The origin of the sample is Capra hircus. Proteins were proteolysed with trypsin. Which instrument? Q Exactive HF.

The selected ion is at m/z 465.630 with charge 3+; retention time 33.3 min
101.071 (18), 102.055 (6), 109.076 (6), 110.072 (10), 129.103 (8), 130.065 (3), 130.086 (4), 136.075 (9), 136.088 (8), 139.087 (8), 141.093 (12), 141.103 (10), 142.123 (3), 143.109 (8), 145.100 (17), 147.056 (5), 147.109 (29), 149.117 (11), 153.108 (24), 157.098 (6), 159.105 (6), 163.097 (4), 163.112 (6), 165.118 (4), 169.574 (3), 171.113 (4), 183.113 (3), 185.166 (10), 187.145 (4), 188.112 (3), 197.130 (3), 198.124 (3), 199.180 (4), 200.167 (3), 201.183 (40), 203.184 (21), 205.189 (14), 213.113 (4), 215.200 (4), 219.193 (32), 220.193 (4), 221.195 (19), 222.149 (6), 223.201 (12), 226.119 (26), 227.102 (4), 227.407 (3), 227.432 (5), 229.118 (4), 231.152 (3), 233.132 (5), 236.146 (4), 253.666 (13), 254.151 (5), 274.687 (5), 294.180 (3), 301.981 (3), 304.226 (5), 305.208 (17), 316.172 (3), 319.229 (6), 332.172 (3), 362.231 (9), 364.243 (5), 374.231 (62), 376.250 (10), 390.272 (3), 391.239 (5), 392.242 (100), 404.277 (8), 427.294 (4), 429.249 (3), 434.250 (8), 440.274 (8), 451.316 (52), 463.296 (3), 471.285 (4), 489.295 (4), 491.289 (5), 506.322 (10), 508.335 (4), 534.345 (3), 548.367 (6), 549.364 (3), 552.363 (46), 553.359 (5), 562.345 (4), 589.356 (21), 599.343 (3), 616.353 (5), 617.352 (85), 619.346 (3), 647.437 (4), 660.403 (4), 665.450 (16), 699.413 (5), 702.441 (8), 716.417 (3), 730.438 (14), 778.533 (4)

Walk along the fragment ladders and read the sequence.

The precursor is at m/z 465.630, its charge is 3+, and its neutral mass is 1393.868 Da.

y ladder from the C-terminus, baseline water + proton = 19.018:
y1 451.316: +432.298 = K(+304.21)
y2 552.363: +101.047 = T
y3 665.450: +113.087 = L/I
y4 778.533: +113.083 = L/I
Last y ion to whole peptide (MH+): 616.34 = an unassigned stretch

b series read N-terminus first; origin at a proton (1.007):
b1 392.242: +391.235 = S with the terminal +304.21
b2 489.295: +97.053 = P
b3 617.352: +128.057 = Q
b4 730.438: +113.086 = L/I
Difference between MH+ less water and the last b ion: 646.43 = an unassigned stretch

The peptide matched here is [iTRAQ8plex]-SPQILTK[iTRAQ8plex]; its mass is calculated as 1393.875 Da. The masses do not tell L from I, so that choice is not read from the ladders.

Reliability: 99%
What each peak is: 101.071 imm(Q) | 305.208 tag ion | 364.243 a1 | 392.242 b1 | 451.316 y1 | 471.285 b2-18 | 489.295 b2 | 552.363 y2 | 589.356 a3 | 599.343 b3-18 | 617.352 b3 | 647.437 y3-18 | 665.450 y3 | 702.441 a4 | 730.438 b4 | 778.533 y4